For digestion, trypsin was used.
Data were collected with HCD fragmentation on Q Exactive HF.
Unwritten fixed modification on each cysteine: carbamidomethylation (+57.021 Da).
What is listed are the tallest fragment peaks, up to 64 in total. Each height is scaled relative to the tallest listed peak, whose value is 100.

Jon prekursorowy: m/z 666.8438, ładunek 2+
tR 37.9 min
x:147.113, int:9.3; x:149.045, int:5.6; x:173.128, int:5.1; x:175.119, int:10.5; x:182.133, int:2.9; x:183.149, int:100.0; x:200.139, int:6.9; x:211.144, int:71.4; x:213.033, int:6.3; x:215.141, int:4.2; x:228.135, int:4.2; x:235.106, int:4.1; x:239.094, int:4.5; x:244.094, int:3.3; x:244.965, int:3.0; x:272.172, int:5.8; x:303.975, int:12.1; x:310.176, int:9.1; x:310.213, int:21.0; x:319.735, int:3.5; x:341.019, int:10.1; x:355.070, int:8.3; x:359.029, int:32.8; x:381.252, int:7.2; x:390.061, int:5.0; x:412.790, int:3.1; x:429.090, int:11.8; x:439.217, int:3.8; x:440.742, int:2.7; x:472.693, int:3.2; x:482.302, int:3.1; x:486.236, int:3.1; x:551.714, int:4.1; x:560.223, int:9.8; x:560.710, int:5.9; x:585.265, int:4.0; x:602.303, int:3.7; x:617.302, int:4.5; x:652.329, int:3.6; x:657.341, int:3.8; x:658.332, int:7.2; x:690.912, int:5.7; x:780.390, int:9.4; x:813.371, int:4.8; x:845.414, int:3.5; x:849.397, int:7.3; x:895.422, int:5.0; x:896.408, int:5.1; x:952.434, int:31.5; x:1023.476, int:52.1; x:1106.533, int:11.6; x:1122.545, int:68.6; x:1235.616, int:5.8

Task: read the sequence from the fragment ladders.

The 2+ precursor at m/z 666.8438 corresponds to a neutral mass of 1331.673 Da.

y ions, from the C-terminus, starting at water plus a proton (19.018):
y1 147.113: +128.095 = K
y2 310.176: +163.063 = Y
y3 439.217: +129.041 = E
y5 652.329: +213.112 = a mass that would fit G + R, or N + V
y6 780.390: +128.061 = Q
y7 895.422: +115.032 = D
y8 952.434: +57.012 = G
y9 1023.476: +71.042 = A
y10 1122.545: +99.069 = V
y11 1235.616: +113.071 = L/I
Gap from the last y ion to MH+: 97.06 = P

b series (read from the N-terminus; start 1.007, a proton):
b2 211.144: +210.137 = a mass that would fit L/I + P
b3 310.213: +99.069 = V
b4 381.252: +71.039 = A

So far the sequence reads PLVAGDQ<gap 213.112>EYK, with masses in place of the unread parts. Mass does not tell L from I, so L stands for either.

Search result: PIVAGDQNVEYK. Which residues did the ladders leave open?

213.112 = NV (calculated 213.111)
Whole peptide: calculated 1331.672 Da, measured 1331.673.

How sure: 99%
Explained peaks: a2 at 183.149; b2 at 211.144; y10 at 1122.545; y9 at 1023.476; y8 at 952.434; b3 at 310.213; y6 at 780.390; y1 at 147.113; y2 at 310.176; prec-NH3 2+ at 658.332; b4 at 381.252; y11 at 1235.616; y7 at 895.422; internal-VAG at 228.135; y3 at 439.217; y5 at 652.329; internal-DQ at 244.094